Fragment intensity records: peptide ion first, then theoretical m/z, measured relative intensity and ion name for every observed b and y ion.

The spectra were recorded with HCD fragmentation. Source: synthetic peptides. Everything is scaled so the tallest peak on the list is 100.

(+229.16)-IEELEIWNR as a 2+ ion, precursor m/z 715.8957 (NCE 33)
> 175.119 71 y1;
> 289.162 10 y2;
> 343.254 61 b1;
> 472.297 36 b2;
> 475.241 15 y3;
> 588.325 61 y4;
> 601.339 39 b3;
> 714.424 26 b4;
> 717.368 13 y5;
> 830.452 29 y6;
> 843.466 100 b5;
> 956.550 67 b6;
> 959.495 24 y7;
> 1088.537 45 y8;
> 1142.630 12 b7;
> 1256.672 16 b8

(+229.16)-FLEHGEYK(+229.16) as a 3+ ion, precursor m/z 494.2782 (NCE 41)
> 376.276 36 y1;
> 377.239 49 b1;
> 378.716 31 b4++;
> 407.226 10 b5++;
> 431.735 4 y5++;
> 471.748 6 b6++;
> 490.323 49 b2;
> 539.339 34 y2;
> 619.365 100 b3;
> 668.382 14 y3;
> 725.403 42 y4;
> 756.424 2 b4;
> 813.446 2 b5;
> 862.462 5 y5

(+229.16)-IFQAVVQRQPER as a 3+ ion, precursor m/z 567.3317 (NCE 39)
> 175.119 100 y1;
> 304.162 2 y2;
> 343.191 2 y5++;
> 343.254 33 b1;
> 401.214 31 y3;
> 407.220 2 y6++;
> 456.754 2 y7++;
> 490.323 35 b2;
> 506.288 3 y8++;
> 529.273 18 y4;
> 541.807 5 y9++;
> 586.361 21 b8++;
> 605.836 6 y10++;
> 618.381 54 b3;
> 650.390 11 b9++;
> 679.370 36 y11++;
> 685.374 2 y5;
> 689.418 79 b4;
> 698.917 2 b10++;
> 763.438 31 b11++;
> 788.487 30 b5;
> 813.433 2 y6;
> 887.555 6 b6;
> 912.501 2 y7;
> 1015.614 2 b7

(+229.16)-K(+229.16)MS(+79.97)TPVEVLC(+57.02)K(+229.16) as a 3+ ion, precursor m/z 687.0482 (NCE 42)
> 268.657 5 y2++;
> 294.218 24 b1++;
> 325.199 3 y3++;
> 359.738 28 b2++;
> 376.276 82 y1;
> 536.306 100 y2;
> 537.315 20 y7++;
> 587.428 22 b1;
> 591.822 3 b6++;
> 649.390 72 y3;
> 656.343 6 b7++;
> 718.469 8 b2;
> 748.459 30 y4;
> 877.501 27 y5;
> 976.570 5 y6;
> 1073.623 14 y7

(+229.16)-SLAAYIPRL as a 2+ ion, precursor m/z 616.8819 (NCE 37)
> 132.102 2 y1;
> 288.203 4 y2;
> 317.202 46 b1;
> 385.256 35 y3;
> 430.286 27 b2;
> 498.340 7 y4;
> 501.323 30 b3;
> 551.335 33 b8++;
> 572.361 92 b4;
> 661.403 10 y5;
> 732.440 13 y6;
> 735.424 100 b5;
> 803.477 25 y7;
> 848.508 38 b6;
> 916.561 15 y8

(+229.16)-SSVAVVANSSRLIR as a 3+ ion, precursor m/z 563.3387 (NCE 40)
> 175.119 74 y1;
> 279.198 1 y4++;
> 288.203 6 y2;
> 317.202 8 b1;
> 322.714 4 y5++;
> 366.230 3 y6++;
> 401.287 8 y3;
> 404.234 14 b2;
> 423.251 2 y7++;
> 458.770 4 y8++;
> 503.303 35 b3;
> 508.304 4 y9++;
> 557.838 3 y10++;
> 574.340 100 b4;
> 593.357 6 y11++;
> 642.891 3 y12++;
> 644.365 14 b11++;
> 673.408 53 b5;
> 686.407 8 y13++;
> 700.907 7 b12++;
> 731.452 2 y6;
> 757.449 8 b13++;
> 772.477 7 b6;
> 843.514 3 b7;
> 845.495 2 y7;
> 916.532 5 y8;
> 957.557 1 b8;
> 1015.601 3 y9;
> 1114.669 1 y10;
> 1185.706 1 y11

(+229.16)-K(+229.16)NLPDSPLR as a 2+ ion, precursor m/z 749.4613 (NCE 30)
> 175.119 13 y1;
> 385.256 4 y3;
> 472.288 100 y4;
> 513.821 7 b5++;
> 557.337 3 b6++;
> 587.428 6 b1;
> 605.863 1 b7++;
> 662.405 3 b8++;
> 684.367 6 y6;
> 701.471 5 b2;
> 797.452 3 y7;
> 814.555 9 b3;
> 911.495 5 y8;
> 1026.635 82 b5;
> 1113.667 4 b6;
> 1323.804 6 b8

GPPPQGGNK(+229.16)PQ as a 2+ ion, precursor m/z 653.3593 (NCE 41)
> 147.076 16 y1;
> 155.081 100 b2;
> 244.129 16 y2;
> 252.134 14 b3;
> 576.322 18 y9++;
> 772.451 12 y5;
> 829.473 54 y6;
> 957.531 22 y7;
> 1054.584 70 y8;
> 1151.637 54 y9

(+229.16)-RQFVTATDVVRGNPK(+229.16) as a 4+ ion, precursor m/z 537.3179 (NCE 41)
> 193.639 9 b1++;
> 237.168 13 y2++;
> 257.669 13 b2++;
> 331.203 18 b3++;
> 376.276 39 y1;
> 380.737 9 b4++;
> 386.271 11 b1;
> 400.751 5 y5++;
> 431.261 17 b5++;
> 450.285 6 y6++;
> 466.779 9 b6++;
> 473.328 55 y2;
> 499.819 60 y7++;
> 501.626 4 b11+++;
> 517.303 10 b7++;
> 557.333 19 y8++;
> 558.648 3 b13+++;
> 574.817 100 b8++;
> 587.371 5 y3;
> 607.856 29 y9++;
> 624.351 16 b9++;
> 643.375 34 y10++;
> 644.393 54 y4;
> 661.398 7 b3;
> 673.885 4 b10++;
> 693.899 40 y11++;
> 743.433 19 y12++;
> 760.467 3 b4;
> 816.967 3 y13++;
> 837.468 5 b13++;
> 1148.626 4 b8

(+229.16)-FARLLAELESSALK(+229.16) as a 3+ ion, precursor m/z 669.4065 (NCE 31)
> 245.184 3 y2++;
> 302.692 5 b3++;
> 359.234 2 b4++;
> 367.734 1 y5++;
> 376.276 60 y1;
> 415.776 8 b5++;
> 432.255 2 y6++;
> 451.295 6 b6++;
> 489.360 62 y2;
> 515.816 60 b7++;
> 560.397 39 y3;
> 572.358 34 b8++;
> 636.879 100 b9++;
> 647.429 41 y4;
> 680.395 52 b10++;
> 723.911 43 b11++;
> 734.461 74 y5;
> 759.430 52 b12++;
> 815.490 4 y13++;
> 815.972 35 b13++;
> 863.504 30 y6;
> 901.582 4 b6;
> 976.588 24 y7;
> 1030.625 11 b7;
> 1105.630 4 y8;
> 1143.709 7 b8;
> 1176.667 4 y9;
> 1272.751 12 b9;
> 1289.751 2 y10;
> 1359.783 3 b10;
> 1402.835 3 y11;
> 1517.853 3 b12